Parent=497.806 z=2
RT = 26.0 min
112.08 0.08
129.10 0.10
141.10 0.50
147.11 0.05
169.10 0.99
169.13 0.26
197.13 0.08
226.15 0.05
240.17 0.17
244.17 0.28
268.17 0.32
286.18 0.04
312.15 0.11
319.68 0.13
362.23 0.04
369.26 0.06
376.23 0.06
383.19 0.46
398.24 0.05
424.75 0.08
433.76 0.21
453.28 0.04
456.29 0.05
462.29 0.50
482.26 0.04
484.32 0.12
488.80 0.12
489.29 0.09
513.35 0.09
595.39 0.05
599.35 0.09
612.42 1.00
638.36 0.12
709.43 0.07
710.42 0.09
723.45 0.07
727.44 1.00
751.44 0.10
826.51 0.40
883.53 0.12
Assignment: unidentified
Observed mass: 993.597 Da

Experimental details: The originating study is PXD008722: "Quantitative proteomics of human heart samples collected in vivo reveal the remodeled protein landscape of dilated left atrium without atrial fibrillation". This one is from Homo sapiens. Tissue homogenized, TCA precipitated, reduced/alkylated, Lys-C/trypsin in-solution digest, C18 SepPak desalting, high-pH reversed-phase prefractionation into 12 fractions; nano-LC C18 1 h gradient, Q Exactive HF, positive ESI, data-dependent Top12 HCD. Recorded for this sample: material: right atrium biopsy; clinical group: mitral valve regurgitation; fraction: 10. The peptides result from digestion with trypsin. MS/MS fragmentation: HCD.